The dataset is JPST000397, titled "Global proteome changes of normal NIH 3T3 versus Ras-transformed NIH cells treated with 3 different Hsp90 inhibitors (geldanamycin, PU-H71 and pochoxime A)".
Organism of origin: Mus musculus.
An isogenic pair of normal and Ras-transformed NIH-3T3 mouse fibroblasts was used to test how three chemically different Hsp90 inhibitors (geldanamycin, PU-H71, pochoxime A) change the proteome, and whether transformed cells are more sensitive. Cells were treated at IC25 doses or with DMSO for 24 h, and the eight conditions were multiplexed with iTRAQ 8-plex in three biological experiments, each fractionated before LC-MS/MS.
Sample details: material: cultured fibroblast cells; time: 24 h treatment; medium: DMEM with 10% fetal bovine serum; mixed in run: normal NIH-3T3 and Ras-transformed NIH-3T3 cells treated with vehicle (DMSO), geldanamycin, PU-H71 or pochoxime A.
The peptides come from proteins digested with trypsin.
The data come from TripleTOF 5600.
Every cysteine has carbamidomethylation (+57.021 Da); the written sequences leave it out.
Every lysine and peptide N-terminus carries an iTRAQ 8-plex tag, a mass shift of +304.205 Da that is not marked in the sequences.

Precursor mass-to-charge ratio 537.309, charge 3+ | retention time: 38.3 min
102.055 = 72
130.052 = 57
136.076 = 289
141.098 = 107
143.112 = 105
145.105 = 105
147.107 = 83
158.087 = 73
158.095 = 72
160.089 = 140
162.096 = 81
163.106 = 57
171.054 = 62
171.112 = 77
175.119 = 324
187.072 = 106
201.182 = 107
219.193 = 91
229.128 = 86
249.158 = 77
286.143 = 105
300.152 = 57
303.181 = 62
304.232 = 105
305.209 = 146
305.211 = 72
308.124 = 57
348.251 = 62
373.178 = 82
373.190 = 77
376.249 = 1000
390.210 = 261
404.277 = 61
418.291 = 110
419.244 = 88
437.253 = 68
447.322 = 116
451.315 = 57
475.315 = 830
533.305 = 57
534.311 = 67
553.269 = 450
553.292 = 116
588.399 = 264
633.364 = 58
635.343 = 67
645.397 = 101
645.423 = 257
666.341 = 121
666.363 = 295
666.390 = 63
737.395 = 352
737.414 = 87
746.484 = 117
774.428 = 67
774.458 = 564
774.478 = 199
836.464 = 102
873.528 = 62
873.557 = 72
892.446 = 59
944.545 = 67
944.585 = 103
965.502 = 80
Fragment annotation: y1 +R = 175.119, y3 +GA = 303.181, y4 +S = 390.210, y5 +Y = 553.269, y6 +L = 666.363, y7 +A = 737.395, y8 +V = 836.464, y9 +E = 965.502, b1 +A = 376.249, b2 +V = 475.315, b3 +L = 588.399, b4 +G = 645.423, b5 +E = 774.458, b6 +V = 873.528, b7 +A = 944.585, y1-NH3 = 158.095, y2-NH3 = 229.128, y4-NH3 = 373.178, a1 = 348.251, a2 = 447.322, int. LG = 171.112, int. GE = 187.072, int. LGE = 300.152, int. YSG = 308.124, imm(E) = 102.055, imm(Y) = 136.076, tag ion = 305.211
Ranking:
1. AVLGEVALYSGAR | secure
Modified residues: only the fixed ones; Formula: C65[13C]7H120N19[15N]O21; Monoisotopic mass: 1608.9142 Da; Matched intensity: 65%; Backbone bonds with an ion: 11 of 12; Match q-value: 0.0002